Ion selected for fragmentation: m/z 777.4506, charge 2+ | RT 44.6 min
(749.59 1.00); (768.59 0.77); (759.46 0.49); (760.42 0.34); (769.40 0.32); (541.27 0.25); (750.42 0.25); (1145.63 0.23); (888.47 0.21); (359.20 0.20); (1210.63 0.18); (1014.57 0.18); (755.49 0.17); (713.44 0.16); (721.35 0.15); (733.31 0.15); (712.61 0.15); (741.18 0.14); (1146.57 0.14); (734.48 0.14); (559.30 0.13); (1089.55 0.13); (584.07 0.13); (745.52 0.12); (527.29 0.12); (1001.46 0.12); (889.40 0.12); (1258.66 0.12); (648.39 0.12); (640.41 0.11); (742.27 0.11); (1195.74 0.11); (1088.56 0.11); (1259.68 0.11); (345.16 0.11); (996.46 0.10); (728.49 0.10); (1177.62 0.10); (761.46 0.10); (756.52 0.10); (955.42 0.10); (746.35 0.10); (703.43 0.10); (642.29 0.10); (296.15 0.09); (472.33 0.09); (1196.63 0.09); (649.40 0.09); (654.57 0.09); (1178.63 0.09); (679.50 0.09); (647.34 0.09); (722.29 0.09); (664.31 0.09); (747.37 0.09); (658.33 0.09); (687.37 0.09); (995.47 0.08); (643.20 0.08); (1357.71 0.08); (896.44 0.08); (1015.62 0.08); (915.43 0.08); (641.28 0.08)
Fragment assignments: 359.20: y3 +PSR, 472.33: y4 +L, 559.30: y5 +S, 658.33: y6 +V, 888.47: y8 +TE, 1001.46: y9 +L, 1088.56: y10 +S, 1145.63: y11 +G, 1258.66: y12 +L, 1357.71: y13 +V, 679.50: y13²⁺, 296.15: b3 +PVV, 896.44: b9, 995.47: b10 +V, 1195.74: b12 +SL, 541.27: y5-H2O, 640.41: y6-H2O, 648.39: b7-H2O, 749.59: b8-H2O, 1177.62: b12-H2O, 768.59: prec-H2O²⁺, 750.42: b8-H2O M+1, 889.40: y8 M+1, 1146.57: y11 M+1, 1178.63: b12-H2O M+1, 1196.63: b12 M+1, 1259.68: y12 M+1
Best candidate: PVVLGSLTEVSLPSR [0.99]
Mods: none | Precursor error: +2.7 ppm | Share of listed intensity explained: 50% | Residues the ladder does not order: P1-V2, T8-E9, P13-R15

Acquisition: Instrument used: Orbitrap Fusion ETD. Fragmentation used: CID. The fragment scans are low resolution (about ±0.5 m/z). The peptides are synthetic standards.